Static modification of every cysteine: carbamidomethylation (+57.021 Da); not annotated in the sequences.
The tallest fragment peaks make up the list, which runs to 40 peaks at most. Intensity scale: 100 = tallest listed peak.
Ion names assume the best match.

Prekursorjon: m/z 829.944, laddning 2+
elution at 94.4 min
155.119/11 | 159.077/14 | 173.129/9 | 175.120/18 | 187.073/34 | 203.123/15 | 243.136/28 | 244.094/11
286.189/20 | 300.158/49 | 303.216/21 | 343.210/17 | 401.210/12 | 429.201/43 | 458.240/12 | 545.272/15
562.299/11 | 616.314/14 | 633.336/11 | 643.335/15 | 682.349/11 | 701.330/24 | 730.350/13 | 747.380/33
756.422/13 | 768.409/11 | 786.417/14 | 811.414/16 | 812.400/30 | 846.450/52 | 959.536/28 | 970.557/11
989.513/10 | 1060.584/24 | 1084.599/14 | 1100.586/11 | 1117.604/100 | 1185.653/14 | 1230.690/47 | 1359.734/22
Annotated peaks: y(11) (1117.604), y(8) (846.450), b(3) (300.158), y(12) (1230.690), b(4) (429.201), b(2) (187.073), y(7) (747.380), y(9) (959.536), internal LE (243.136), y(10) (1060.584), y(13) (1359.734), y(2) (303.216), y(2)-NH3 (286.189), y(5)-NH3 (545.272), a(2) (159.077), y(6)-NH3 (616.314), y(7)-NH3 (730.350), a(4) (401.210), y(4)-NH3 (458.240), y(5) (562.299), b(7)-H2O (682.349), y(6) (633.336), y(11)-NH3 (1100.586)
Best hit: DALELGTIVNASGDRK (confident)
Chemical formula: C69H119N21O26
Theoretical neutral mass: 1657.8635 Da
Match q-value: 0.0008
Measured neutral mass: 1657.873 Da
Cleavage: one end was not made by the enzyme
Residues whose order the peaks leave open: D1-A2, S12-D14, R15-K16

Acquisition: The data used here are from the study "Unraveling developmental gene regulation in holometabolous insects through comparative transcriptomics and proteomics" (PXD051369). Origin (species): Bombyx mori. Recorded for this sample: material: whole animal; time: egg, freshly laid (white); stage: egg. Peptides were produced with trypsin as the protease. MS instrument: Orbitrap Exploris 480 | fragmentation: HCD.